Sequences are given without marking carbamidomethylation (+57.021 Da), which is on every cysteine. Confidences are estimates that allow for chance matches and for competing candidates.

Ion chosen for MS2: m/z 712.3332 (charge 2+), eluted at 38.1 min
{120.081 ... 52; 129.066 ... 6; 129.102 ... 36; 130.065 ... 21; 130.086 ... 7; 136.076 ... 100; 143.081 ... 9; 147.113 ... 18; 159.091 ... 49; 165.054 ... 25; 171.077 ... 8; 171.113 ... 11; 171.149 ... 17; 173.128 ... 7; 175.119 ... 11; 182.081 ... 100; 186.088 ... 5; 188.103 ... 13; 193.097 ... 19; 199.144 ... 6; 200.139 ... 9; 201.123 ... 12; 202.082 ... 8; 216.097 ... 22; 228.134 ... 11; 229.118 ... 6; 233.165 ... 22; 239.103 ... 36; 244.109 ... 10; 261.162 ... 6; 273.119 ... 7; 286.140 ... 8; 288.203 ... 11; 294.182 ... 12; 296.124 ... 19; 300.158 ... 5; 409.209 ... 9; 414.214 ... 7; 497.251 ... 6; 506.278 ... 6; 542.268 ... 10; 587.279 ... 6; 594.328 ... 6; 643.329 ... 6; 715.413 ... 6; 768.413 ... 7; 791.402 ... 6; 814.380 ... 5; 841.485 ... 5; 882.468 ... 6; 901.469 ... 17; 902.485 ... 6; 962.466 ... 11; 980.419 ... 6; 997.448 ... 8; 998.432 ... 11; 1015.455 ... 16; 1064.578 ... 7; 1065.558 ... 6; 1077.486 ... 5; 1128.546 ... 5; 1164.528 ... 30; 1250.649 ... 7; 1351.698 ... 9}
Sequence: LGWGQTGNSNIGGY
Conf.: 0.50
Alternatives: IGWGQTGNSNIGGY (prob. 0.50)
Neutral mass: 1422.652 Da
What each peak is for the leading candidate: y1 (182.081), y2 (239.103), y3 (296.124), y4 (409.209), b2 (171.113), b4 (414.214), b5 (542.268), b8 (814.380), b10 (1015.455), b11 (1128.546), b10-18 (997.448), b10-17 (998.432), internal-GQ (186.088), internal-NI-28 (200.139), internal-NS (202.082), internal-NI (228.134), internal-GW (244.109), internal-TGN (273.119), imm. Y (136.076), imm. W (159.091)

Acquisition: Digestion enzyme: trypsin. MS2 spectra: HCD, acquired on Q Exactive HF.